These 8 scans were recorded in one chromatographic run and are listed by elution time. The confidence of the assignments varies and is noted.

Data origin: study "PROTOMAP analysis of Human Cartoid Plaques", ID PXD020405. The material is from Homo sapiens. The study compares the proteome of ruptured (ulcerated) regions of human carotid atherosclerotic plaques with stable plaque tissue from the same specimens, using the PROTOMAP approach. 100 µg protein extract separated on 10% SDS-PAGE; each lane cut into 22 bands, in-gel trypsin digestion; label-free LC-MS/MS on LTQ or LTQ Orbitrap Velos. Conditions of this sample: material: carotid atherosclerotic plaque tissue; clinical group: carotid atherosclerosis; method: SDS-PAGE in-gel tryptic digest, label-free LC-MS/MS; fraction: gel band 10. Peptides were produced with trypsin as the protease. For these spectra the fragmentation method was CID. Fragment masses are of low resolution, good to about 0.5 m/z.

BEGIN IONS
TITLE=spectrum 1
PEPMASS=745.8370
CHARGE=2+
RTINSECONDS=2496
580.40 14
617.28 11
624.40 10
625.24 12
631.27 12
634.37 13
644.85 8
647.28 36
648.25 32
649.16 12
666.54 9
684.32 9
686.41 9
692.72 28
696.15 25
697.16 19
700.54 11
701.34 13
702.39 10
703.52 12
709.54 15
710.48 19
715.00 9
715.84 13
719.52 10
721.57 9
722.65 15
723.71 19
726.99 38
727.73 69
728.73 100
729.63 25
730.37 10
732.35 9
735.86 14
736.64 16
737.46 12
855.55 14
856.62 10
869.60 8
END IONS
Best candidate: unidentified

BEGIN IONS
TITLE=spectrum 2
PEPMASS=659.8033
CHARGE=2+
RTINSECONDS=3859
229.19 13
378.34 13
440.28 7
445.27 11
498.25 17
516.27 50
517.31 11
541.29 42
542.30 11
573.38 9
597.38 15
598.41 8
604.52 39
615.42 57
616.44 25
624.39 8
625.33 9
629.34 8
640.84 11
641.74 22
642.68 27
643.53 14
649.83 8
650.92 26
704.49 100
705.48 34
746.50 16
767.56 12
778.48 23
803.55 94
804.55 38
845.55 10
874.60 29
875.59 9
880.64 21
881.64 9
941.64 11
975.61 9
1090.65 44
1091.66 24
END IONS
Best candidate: unidentified

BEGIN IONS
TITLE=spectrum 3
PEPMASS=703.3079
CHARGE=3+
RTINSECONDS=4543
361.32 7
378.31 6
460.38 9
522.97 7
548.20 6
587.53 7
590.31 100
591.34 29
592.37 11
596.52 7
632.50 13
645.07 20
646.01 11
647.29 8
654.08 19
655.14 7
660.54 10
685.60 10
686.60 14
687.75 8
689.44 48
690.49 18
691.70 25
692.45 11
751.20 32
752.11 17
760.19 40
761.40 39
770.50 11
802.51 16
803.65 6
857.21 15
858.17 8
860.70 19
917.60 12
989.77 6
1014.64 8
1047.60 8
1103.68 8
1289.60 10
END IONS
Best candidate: QQC[Carbamidomethyl]KD[Methyl]IDEC[Carbamidomethyl]DIVPDAC[Carbamidomethyl]K - doubtful; alternatively QQC[Carbamidomethyl]KDID[Methyl]EC[Carbamidomethyl]DIVPDAC[Carbamidomethyl]K - doubtful; alternatively QQC[Carbamidomethyl]KDIDE[Methyl]C[Carbamidomethyl]DIVPDAC[Carbamidomethyl]K - doubtful
Peaks accounted for (first sequence):
* 378.31 = y3
* 590.31 = y5
* 689.44 = y6
* 802.51 = y7
* 917.60 = y8
* 596.52 = b9(2+)
* 654.08 = b10(2+)
* 760.19 = b12(2+)
* 361.32 = y3-NH3
* 770.50 = b6-NH3
* 1014.64 = b8-NH3
* 587.53 = b9-H2O(2+)
* 1289.60 = b10-NH3
* 645.07 = b10-H2O(2+)
* 751.20 = b12-H2O(2+)
* 857.21 = b14-H2O(2+)
* 591.34 = y5 13C
* 690.49 = y6 13C
* 803.65 = y7 13C

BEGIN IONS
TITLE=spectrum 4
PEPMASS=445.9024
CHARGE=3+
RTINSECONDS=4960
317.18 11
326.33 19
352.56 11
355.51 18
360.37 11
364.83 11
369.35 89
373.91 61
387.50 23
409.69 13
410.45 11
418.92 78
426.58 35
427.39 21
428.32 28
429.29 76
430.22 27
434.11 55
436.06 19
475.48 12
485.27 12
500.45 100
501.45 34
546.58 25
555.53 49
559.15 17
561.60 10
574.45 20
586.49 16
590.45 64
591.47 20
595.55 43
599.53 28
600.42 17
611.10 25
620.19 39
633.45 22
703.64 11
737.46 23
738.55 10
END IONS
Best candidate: none found

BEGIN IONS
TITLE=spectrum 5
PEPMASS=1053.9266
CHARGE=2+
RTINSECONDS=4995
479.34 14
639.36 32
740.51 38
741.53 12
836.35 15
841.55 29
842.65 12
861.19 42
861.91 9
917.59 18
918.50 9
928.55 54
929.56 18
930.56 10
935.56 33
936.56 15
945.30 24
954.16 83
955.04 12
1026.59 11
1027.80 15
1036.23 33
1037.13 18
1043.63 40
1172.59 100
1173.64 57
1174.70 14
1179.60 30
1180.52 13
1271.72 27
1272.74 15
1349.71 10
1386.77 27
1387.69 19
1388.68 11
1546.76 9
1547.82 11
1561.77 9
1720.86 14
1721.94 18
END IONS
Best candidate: SLGEC[Propionamide]C[Carbamidomethyl]DVEDSTTC[Carbamidomethyl]FNAK - fairly confident
Chemical formula: C83H131N23O35S3 | Bonds covered: 12 of 17 | Protein: Vitamin D-binding protein (GC, P02774) | Protein positions: 371-388 | Taxon: Homo sapiens
Peaks accounted for:
* 479.34 = y4
* 639.36 = y5
* 740.51 = y6
* 841.55 = y7
* 928.55 = y8
* 1043.63 = y9
* 1172.59 = y10
* 1271.72 = y11
* 1386.77 = y12
* 1546.76 = y13
* 1720.86 = y14
* 861.19 = y14(2+)
* 954.16 = y16(2+)
* 836.35 = b7
* 935.56 = b8
* 1179.60 = b10
* 1026.59 = y9-NH3
* 917.59 = b8-H2O
* 1349.71 = b12-H2O
* 741.53 = y6 13C
* 842.65 = y7 13C
* 918.50 = b8-H2O 13C
* 929.56 = y8 13C
* 936.56 = b8 13C
* 1173.64 = y10 13C
* 1180.52 = b10 13C
* 1272.74 = y11 13C
* 1387.69 = y12 13C
* 1721.94 = y14 13C

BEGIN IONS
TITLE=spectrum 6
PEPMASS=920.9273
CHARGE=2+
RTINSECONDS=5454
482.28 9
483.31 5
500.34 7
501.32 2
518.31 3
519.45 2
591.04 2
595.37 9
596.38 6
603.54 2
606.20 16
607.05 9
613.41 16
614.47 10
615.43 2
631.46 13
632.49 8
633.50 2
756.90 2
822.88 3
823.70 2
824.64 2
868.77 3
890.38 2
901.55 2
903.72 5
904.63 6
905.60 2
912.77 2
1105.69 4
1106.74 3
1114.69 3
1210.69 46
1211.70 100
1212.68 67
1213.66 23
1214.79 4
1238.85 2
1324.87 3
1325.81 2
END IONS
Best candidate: ISETSLPPDM[Oxidation]YE[Methyl]C[Carbamidomethyl]LR - doubtful
Peaks accounted for:
* 901.55 = y6
* 1210.69 = y9
* 606.20 = y9(2+)
* 518.31 = b5
* 631.46 = b6
* 500.34 = b5-H2O
* 613.41 = b6-H2O
* 501.32 = b5-H2O 13C

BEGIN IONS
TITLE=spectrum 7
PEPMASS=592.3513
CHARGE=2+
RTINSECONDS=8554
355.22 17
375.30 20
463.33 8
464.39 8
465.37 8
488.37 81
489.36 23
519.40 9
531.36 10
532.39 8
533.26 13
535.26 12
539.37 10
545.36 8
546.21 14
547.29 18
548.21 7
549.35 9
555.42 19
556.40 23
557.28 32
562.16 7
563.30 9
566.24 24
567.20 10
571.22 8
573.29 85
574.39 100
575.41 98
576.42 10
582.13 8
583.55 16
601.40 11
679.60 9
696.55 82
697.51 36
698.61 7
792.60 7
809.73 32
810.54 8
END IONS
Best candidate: LENLLLLDLQ - doubtful
Peaks accounted for:
* 375.30 = y3
* 488.37 = y4
* 601.40 = y5
* 696.55 = b6
* 809.73 = b7
* 792.60 = b7-NH3
* 555.42 = a5
* 489.36 = y4 13C
* 697.51 = b6 13C

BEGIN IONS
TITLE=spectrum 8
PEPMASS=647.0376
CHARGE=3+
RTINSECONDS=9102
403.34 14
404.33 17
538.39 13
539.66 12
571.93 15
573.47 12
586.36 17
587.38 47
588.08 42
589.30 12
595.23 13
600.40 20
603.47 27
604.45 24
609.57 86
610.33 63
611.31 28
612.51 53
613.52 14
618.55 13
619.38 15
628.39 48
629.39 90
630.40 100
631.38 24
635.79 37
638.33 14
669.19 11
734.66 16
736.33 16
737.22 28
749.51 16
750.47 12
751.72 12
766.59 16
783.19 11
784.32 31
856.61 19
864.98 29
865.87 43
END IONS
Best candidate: LPSGLPVSLLT[Dehydrated]LYLDNNK - doubtful; alternatively LPSGLPVS[Dehydrated]LLTLYLDNNK - doubtful
Peaks accounted for (first sequence):
* 603.47 = y5
* 766.59 = y6
* 538.39 = y9(2+)
* 595.23 = y10(2+)
* 587.38 = b12(2+)
* 669.19 = b13(2+)
* 783.19 = b15(2+)
* 749.51 = y6-NH3